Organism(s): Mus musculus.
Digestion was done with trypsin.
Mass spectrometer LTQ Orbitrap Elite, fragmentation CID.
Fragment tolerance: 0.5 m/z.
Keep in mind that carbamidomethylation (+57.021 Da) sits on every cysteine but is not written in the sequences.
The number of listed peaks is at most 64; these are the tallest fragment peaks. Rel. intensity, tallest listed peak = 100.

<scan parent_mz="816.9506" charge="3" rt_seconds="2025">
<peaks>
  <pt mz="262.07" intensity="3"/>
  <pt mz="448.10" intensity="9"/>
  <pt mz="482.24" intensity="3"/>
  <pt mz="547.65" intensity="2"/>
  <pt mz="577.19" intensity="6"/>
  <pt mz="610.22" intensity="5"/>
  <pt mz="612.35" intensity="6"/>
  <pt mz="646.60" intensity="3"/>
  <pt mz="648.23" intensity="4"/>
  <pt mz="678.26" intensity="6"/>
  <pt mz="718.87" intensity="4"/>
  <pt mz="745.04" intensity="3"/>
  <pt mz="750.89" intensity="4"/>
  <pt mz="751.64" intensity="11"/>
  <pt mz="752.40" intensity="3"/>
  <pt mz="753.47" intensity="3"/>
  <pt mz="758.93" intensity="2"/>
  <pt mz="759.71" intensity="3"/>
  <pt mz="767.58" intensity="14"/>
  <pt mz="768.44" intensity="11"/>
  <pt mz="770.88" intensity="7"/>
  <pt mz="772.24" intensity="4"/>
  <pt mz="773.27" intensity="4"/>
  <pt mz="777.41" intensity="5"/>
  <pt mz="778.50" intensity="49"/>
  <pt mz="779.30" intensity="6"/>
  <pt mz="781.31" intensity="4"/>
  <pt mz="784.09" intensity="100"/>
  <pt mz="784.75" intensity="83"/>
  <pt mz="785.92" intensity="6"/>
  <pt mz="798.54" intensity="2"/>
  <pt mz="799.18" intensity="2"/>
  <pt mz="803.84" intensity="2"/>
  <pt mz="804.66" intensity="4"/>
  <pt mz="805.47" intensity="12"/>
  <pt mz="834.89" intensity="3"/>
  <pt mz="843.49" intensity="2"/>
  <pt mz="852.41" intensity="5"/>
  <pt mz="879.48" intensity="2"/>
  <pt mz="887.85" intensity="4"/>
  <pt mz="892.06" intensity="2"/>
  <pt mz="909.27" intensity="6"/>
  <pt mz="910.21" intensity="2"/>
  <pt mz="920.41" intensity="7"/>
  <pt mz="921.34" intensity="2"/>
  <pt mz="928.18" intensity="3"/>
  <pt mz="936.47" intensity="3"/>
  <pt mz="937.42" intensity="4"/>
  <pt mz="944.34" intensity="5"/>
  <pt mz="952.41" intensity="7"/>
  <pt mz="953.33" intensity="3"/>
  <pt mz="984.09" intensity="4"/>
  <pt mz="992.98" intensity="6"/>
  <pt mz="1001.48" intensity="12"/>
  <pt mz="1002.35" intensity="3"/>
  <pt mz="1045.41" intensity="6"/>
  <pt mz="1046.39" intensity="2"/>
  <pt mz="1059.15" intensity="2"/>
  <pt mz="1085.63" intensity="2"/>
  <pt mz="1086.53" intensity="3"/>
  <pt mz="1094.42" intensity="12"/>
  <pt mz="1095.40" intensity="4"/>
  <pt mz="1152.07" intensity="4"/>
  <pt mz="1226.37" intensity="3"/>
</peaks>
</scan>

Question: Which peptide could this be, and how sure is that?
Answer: HQSEQGNQGQES[Phospho]DS[Phospho]EAEGEDK (99%)

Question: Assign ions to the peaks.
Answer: 262.07 = y2 | 448.10 = y4 | 482.24 = b4 | 577.19 = y5 | 610.22 = b5 | 612.35 = b11^2 | 648.23 = y6 | 678.26 = y11^2 | 770.88 = y13^2 | 777.41 = y7 | 781.31 = b7 | 784.09 = precursor-H3PO4^3 | 834.89 = y14^2 | 852.41 = b15-H3PO4^2 | 887.85 = b16-H3PO4^2 | 909.27 = b8 | 910.21 = b8 isotope | 920.41 = y16^2 | 944.34 = y8 | 952.41 = b17-H3PO4^2 | 1001.48 = b17^2 | 1045.41 = b19-H3PO4^2 | 1094.42 = b10 or b19^2 | 1152.07 = b20^2 | 1226.37 = y10

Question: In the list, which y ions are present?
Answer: y2, y4, y5, y6, y7, y8, y10, y11, y13, y14 and y16.

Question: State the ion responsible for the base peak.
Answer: m/z 784.09 represents precursor-H3PO4^3, namely the whole peptide after loss of phosphoric acid.